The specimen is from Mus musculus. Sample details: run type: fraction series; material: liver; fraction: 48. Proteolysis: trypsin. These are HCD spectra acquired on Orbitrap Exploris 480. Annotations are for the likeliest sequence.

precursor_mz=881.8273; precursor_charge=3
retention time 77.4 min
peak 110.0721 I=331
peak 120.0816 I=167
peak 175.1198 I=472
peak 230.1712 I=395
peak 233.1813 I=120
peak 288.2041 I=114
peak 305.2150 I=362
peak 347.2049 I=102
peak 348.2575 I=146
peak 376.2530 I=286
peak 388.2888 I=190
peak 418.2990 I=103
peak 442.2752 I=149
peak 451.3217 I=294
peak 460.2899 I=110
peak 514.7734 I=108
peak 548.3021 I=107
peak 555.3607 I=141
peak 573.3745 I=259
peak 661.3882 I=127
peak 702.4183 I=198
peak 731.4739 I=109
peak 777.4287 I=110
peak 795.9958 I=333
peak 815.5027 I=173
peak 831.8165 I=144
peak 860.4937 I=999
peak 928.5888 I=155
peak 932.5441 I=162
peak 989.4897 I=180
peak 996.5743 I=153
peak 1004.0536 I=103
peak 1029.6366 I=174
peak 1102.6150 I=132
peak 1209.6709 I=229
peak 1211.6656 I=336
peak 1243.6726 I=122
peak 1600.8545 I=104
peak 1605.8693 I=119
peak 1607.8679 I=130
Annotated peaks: 175.1198 is y1; 347.2049 is y3; 460.2899 is y4; 573.3745 is y5; 702.4183 is y6; 815.5027 is y7; 928.5888 is y8; 1029.6366 is y9; 731.4739 is y10^2; 795.9958 is y11^2; 932.5441 is y14^2; 996.5743 is y16^2; 376.2530 is b1; 442.2752 is y4-H2O; 555.3607 is y5-H2O; 989.4897 is b8-CH4SO; 348.2575 is a1; 860.4937 is p-CH4SO^3; 305.2150 is tag ion
Sequence: (+304.21)-AM(+15.99)EGAGTDEK(+304.21)TLIEILATR
Chance of being right: 99%
Other candidates: n/a
Calculated mass: 2642.4446 Da | Error: +5.8 ppm | Explained intensity: 57% | Backbone bonds with an ion: 13 of 18 | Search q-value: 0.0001